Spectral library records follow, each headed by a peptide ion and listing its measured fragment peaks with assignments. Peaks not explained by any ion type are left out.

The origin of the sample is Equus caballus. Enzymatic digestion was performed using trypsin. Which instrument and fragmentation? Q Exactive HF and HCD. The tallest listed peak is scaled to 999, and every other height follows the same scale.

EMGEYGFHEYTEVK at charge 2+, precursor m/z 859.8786
120.082 (117) imm. F
129.103 (604) y1-H2O
130.087 (553) y1-NH3
136.076 (319) imm. Y
147.114 (982) y1
187.072 (889) int(GE)
228.172 (115) y2-H2O
233.097 (917) a2
243.081 (392) b2-H2O
246.182 (999) y2
261.092 (296) b2
300.103 (212) b3-H2O
318.113 (300) b3
350.136 (201) int(GEY)
357.215 (146) y3-H2O
375.226 (119) y3
429.146 (284) b4-H2O
447.156 (223) b4
471.199 (100) int(GFHE)
476.273 (268) y4
555.271 (129) y9++
636.801 (415) y10++
639.338 (418) y5
649.228 (117) b6-H2O
729.832 (485) y12++
768.382 (413) y6
795.354 (190) y13++
850.868 (594) prec-H2O++
851.369 (685) prec-NH3++
905.440 (728) y7
933.358 (129) b8-H2O
951.366 (179) b8
1052.512 (283) y8
1062.397 (157) b9-H2O
1080.413 (171) b9
1109.530 (932) y9
1225.462 (123) b10-H2O
1243.484 (128) b10
1272.596 (625) y10
1326.519 (153) b11-H2O
1344.525 (121) b11
1455.561 (334) b12-H2O
1458.661 (488) y12
1473.568 (317) b12
1572.637 (132) b13
Confidence: firm, 99%